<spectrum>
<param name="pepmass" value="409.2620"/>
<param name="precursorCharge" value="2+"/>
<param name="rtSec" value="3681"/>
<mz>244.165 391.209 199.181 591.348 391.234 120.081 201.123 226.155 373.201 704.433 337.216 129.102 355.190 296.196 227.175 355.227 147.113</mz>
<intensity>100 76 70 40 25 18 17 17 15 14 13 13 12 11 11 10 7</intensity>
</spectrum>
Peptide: LLSIFPK
Estimated confidence: very strong, 99%
Calculated mass: 816.5109 Da
Matched intensity: 73%
Bond coverage: 5 of 6
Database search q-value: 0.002
Observed mass: 816.509 Da
Order not shown by the fragments: S3-I4
Annotated peaks: 120.081 [imm. F]; 129.102 [y1-H2O]; 147.113 [y1]; 199.181 [a2]; 201.123 [internal LS]; 226.155 [y2-H2O]; 227.175 [b2]; 244.165 [y2]; 296.196 [b3-H2O]; 391.234 [y3]; 591.348 [y5]; 704.433 [y6]

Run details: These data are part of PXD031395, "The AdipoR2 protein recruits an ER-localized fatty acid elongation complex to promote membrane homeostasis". The study covers Caenorhabditis elegans and Homo sapiens. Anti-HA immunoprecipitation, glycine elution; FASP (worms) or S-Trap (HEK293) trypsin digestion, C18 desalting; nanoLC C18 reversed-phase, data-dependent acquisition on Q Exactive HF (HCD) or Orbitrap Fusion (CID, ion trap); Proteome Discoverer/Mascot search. Sample conditions: material: whole worms; genotype: HA::PAQR-2 (endogenous tag); extract: anti-HA immunoprecipitate; method: Q Exactive HF, HCD. Proteins were cut into peptides with trypsin. The experiment used HCD for fragmentation.